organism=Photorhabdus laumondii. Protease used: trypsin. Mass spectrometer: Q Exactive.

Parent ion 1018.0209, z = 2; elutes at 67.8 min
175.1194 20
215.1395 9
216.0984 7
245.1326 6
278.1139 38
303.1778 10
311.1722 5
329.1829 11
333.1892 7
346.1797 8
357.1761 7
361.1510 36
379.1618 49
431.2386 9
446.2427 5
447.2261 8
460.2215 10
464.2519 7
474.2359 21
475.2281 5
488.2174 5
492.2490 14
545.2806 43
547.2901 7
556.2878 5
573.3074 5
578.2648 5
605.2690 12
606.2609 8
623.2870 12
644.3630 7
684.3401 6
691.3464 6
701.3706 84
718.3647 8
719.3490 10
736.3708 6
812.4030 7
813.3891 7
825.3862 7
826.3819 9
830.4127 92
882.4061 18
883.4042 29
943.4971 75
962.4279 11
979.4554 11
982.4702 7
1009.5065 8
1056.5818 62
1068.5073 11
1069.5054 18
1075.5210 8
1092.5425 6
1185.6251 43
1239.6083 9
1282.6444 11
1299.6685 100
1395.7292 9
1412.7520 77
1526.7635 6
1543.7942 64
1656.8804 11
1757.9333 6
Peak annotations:
- 175.1194: y1 +R
- 303.1778: y2 +Q
- 431.2386: y3 +Q
- 545.2806: y4 +N
- 701.3706: y6 +GV
- 830.4127: y7 +E
- 943.4971: y8 +I
- 1056.5818: y9 +L
- 1185.6251: y10 +E
- 1299.6685: y11 +N
- 1412.7520: y12 +L
- 1543.7942: y13 +M
- 1656.8804: y14 +L
- 1757.9333: y15 +T
- 278.1139: b2 +YN
- 379.1618: b3 +T
- 492.2490: b4 +L
- 623.2870: b5 +M
- 736.3708: b6 +L
- 979.4554: b8 +NE
- 1092.5425: b9 +L
- 684.3401: y6-17
- 812.4030: y7-18
- 813.3891: y7-17
- 1282.6444: y11-17
- 1395.7292: y12-17
- 1526.7635: y13-17
- 361.1510: b3-18
- 474.2359: b4-18
- 606.2609: b5-17
- 718.3647: b6-18
- 719.3490: b6-17
- 962.4279: b8-17
- 1075.5210: b9-17
- 464.2519: a4
- 1009.5065: precursor-17^2+
- 215.1395: int TL
- 216.0984: int NT
- 245.1326: int LM
- 311.1722: int NTL-18
- 329.1829: int NTL
- 346.1797: int TLM
- 357.1761: int LNE
- 460.2215: int NTLM
- 488.2174: int MLNE
Hits:
1. YNTLMLNELIEGVNQQR	99%
Formula: C87H143N25O29S
Cleavages seen: 14 of 16
Neutral mass: 2034.027 Da